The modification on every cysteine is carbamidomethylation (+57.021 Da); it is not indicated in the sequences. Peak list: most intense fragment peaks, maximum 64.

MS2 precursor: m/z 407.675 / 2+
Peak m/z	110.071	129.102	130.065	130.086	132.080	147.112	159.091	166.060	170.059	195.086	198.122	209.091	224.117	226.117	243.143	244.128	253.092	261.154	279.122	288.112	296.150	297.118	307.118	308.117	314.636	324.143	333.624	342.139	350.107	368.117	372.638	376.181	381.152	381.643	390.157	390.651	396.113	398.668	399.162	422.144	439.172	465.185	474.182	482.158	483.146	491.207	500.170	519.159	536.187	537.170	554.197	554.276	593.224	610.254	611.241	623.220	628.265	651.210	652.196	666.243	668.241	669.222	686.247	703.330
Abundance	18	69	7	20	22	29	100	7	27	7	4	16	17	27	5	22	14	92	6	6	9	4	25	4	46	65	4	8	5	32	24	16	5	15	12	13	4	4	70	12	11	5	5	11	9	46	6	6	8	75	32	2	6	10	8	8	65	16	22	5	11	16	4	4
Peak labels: Imm-W (159.09), y_2+ (261.15), b_4-NH3+ (537.17), precursor-NH3++ (399.16), y_1-H2O+ (129.10), y_5+ (628.27), b_2+ (324.14), y_4+ (491.21), y_5++ (314.64), int HN(deam)D (368.12), b_4+ (554.20), y_1+ (147.11), y_2-NH3+ (244.13), y_1-NH3+ (130.09), Imm-H (110.07), y_3+ (376.18), b_5-NH3+ (651.21), int HN(deam) (253.09), b_3-NH3+ (422.14), int HN(deam)DN (482.16), b_5+ (668.24), b_3+ (439.17), y_5-H2O+ (610.25), a_2+ (296.15), b_4-H2O+ (536.19), y_5-NH3+ (611.24), y_2-H2O+ (243.14), y_4-NH3+ (474.18), precursor-H2O++ (398.67)
Candidate sequences:
1. WHN(deam)DNK | 99%
PTMs: deamidation on N3
Chemical formula: C35H47N11O12
Intensity explained: 72%
Neutral mass: 813.335 Da
Residues whose order the peaks leave open: none

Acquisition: Sampled organism(s): Homo sapiens. Fragmentation type: HCD.